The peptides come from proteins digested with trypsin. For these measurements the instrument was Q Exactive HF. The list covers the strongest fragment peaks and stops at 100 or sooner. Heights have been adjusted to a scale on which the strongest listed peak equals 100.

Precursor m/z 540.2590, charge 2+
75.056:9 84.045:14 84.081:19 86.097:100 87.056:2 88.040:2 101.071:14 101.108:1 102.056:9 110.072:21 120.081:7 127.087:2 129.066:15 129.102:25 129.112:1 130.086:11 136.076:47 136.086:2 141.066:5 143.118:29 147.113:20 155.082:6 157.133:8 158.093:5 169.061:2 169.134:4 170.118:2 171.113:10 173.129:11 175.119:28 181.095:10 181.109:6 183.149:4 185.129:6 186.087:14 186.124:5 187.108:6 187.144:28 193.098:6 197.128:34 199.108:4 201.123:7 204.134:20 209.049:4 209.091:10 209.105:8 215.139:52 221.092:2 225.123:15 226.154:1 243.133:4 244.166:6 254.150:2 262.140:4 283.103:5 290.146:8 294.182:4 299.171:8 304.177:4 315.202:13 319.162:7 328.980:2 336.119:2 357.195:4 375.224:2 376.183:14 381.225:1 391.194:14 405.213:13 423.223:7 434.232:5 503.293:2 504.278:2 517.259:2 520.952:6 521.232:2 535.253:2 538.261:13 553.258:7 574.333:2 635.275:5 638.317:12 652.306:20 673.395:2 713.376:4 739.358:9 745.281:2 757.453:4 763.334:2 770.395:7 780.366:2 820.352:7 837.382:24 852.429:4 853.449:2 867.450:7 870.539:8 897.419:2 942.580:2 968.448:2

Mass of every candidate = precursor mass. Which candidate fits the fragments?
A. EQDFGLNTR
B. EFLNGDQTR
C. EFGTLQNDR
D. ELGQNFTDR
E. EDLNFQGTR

Answer: D, ELGQNFTDR. Matched b and y ions per candidate: 2 for A, 1 for B, 2 for C, 8 for D and 1 for E.

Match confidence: 0.99
Peaks accounted for:
immonium E-H2O 84.045
immonium L/I 86.097
immonium N 87.056
immonium D 88.040
immonium Q 101.071
a(1) 102.056
immonium F 120.081
immonium R 129.112
y(1)-NH3 158.093
y(1) 175.119
a(2) 215.139
b(2)-H2O 225.123
b(2) 243.133
y(2) 290.146
int. LGQ 299.171
y(3) 391.194
y(4)-NH3 521.232
y(4) 538.261
y(5)-NH3 635.275
y(5) 652.306
y(6)-NH3 763.334
y(6) 780.366
y(7)-NH3 820.352
y(7) 837.382
Likely also present: EPLTVYGDGK/2 at m/z 539.78, with y(1) 147.113, y(2) 204.134, y(3) 319.162, y(4) 376.183, y(6) 638.317, y(7) 739.358